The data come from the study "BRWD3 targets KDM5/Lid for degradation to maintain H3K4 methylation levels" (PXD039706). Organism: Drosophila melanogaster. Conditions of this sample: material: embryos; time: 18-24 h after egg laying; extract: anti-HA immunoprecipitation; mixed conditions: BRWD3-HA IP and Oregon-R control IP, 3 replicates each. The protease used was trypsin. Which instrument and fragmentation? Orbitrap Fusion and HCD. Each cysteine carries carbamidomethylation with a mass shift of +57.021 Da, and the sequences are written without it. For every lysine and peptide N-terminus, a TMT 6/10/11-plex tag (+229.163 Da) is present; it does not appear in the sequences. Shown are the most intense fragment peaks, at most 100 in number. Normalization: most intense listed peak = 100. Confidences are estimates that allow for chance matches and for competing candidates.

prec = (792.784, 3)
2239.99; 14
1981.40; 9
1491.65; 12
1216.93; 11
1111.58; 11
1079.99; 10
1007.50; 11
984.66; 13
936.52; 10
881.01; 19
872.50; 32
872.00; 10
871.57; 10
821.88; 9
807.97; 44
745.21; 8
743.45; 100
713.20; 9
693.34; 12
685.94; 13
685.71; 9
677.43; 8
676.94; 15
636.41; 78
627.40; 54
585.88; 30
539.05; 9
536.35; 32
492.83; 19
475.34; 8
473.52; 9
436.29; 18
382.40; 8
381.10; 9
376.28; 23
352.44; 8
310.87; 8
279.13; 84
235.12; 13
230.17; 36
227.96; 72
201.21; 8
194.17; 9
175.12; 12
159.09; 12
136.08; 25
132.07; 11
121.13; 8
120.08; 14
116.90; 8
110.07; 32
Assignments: 279.13 y2 | 871.57 b4 | 436.29 b4(2+) | 984.66 b5 | 492.83 b5(2+) | 536.35 b6(2+) | 585.88 b7(2+) | 636.41 b8(2+) | 685.94 b9(2+) | 743.45 b10(2+) | 807.97 b11(2+) | 872.50 b12(2+) | 936.52 b13(2+) | 627.40 b8-H2O(2+) | 676.94 b9-H2O(2+) | 677.43 b9-NH3(2+) | 136.08 immonium Y | 230.17 intact tag
Best hit: KGQVLSVTVDEEQIIPY [secure]
Modifications: only the fixed ones
Chemical formula: C102[13C]8H180N22[15N]2O33
Monoisotopic mass: 2375.3354 Da
Bonds covered: 11 of 16
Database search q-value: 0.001
Protein: Clathrin heavy chain (Chc, P29742)
Residues: 321-337
Specificity: one end was not made by the enzyme
Stretches of unproven order: K1-V4, P16-Y17